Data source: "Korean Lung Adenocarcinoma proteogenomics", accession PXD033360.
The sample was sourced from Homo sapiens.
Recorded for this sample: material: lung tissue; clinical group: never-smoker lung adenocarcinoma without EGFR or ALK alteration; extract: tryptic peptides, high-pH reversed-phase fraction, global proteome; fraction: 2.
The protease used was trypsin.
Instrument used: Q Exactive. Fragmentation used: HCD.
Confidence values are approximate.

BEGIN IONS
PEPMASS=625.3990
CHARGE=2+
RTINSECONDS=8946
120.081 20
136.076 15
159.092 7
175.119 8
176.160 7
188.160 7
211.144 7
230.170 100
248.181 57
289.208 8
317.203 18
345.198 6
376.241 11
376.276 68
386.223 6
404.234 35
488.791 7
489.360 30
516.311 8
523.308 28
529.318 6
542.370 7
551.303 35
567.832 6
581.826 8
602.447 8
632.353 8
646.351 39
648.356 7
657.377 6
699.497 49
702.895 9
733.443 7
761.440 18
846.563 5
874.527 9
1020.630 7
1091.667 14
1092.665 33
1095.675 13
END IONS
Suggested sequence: [TMT6plex]-SSFPLLK[TMT6plex] (prob. 0.99)
PTMs: a TMT 6/10/11-plex tag on the N-terminus and a TMT 6/10/11-plex tag on K7 | Elemental formula: C54[13C]8H102N10[15N]2O14 | Calculated mass: 1248.7848 Da | Specificity: one end was not made by the enzyme
Peak labels: 376.276 (y1), 489.360 (y2), 602.447 (y3), 699.497 (y4), 846.563 (y5), 317.203 (b1), 404.234 (b2), 551.303 (b3), 648.356 (b4), 761.440 (b5), 874.527 (b6), 386.223 (b2-H2O), 289.208 (a1), 376.241 (a2), 523.308 (a3), 733.443 (a5), 211.144 (internal PL), 120.081 (imm. F), 230.170 (intact tag)